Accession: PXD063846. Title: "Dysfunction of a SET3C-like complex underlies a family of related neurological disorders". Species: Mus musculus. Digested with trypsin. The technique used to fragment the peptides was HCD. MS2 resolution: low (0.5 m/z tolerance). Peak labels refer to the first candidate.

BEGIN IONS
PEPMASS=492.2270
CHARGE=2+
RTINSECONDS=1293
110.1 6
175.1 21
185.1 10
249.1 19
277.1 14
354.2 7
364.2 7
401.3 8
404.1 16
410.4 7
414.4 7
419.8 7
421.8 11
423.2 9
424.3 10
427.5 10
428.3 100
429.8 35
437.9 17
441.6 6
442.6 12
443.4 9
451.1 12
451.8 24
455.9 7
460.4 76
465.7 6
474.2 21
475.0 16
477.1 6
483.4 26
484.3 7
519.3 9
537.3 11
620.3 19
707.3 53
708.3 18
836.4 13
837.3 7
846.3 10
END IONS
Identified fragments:
m/z 175.1: y1
m/z 249.1: a2
m/z 277.1: b2
m/z 354.2: y6++
m/z 364.2: b3
m/z 404.1: y3
m/z 483.4: precursor-H2O++
m/z 519.3: y4
m/z 620.3: y5
m/z 707.3: y6
m/z 708.3: y6 M+1
m/z 836.4: y7
m/z 837.3: y7 M+1
Best candidate: M(+15.99)ESTDTKR
Conf.: 99%
Alternative assignments: nothing close
PTMs: oxidation on M1 | Formula: C37H66N12O17S | Calculated monoisotopic mass: 982.4390 Da | Matched intensity: 33% | Bond coverage: 6 of 7 | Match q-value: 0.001 | Taxon: Mus musculus | Measured neutral mass: 982.439 Da | Order taken from the database: T6-K7